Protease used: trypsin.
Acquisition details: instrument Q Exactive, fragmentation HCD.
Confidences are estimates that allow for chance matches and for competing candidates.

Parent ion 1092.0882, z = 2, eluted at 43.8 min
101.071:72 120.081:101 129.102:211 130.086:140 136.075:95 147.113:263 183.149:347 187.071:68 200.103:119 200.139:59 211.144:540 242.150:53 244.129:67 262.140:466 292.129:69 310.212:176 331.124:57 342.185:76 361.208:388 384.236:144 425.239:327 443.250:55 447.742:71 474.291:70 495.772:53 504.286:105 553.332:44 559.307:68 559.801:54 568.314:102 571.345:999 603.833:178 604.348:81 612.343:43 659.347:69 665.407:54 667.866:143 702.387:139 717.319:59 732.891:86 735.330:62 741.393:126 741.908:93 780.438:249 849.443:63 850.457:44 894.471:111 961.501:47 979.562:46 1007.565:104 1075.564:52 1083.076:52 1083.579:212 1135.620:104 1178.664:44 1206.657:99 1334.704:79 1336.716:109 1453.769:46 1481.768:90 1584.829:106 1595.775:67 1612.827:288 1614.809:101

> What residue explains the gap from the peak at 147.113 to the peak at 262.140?
The match is aspartate (D): gap 115.027, residue mass 115.027.

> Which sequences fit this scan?
QVRPIADNLQAQFMPLVDK
Certainty: 99%

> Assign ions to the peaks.
147.113  y1
262.140  y2
361.208  y3
474.291  y4
571.345  y5
702.387  y6
849.443  y7
384.236  b3
665.407  b6
780.438  b7
894.471  b8
1007.565  b9
504.286  b9++
1135.620  b10
568.314  b10++
1206.657  b11
603.833  b11++
1334.704  b12
667.866  b12++
1481.768  b13
741.393  b13++
1612.827  b14
129.102  y1-H2O
130.086  y1-NH3
244.129  y2-H2O
553.332  y5-H2O
495.772  b9-NH3++
559.307  b10-H2O++
559.801  b10-NH3++
659.347  b12-NH3++
732.891  b13-NH3++
101.071  a1
200.139  a2
979.562  a9
1178.664  a11
1584.829  a14
1083.076  parent-H2O++
1083.579  parent-NH3++
183.149  int(PI-CO)
187.071  int(AD)
200.103  int(QA)
211.144  int(PI)
242.150  int(LQ)
310.212  int(PLV)
342.185  int(MPL)
425.239  int(PLVD)
120.081  imm(F)

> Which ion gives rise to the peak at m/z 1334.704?
The ion b12 accounts for m/z 1334.704: the first 12 residues (QVRPIADNLQAQ), charge 1+.

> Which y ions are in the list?
y1, y2, y3, y4, y5, y6 and y7.

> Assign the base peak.
The annotation at m/z 571.345 is y5, which stands for the last 5 residues (PLVDK), charge 1+.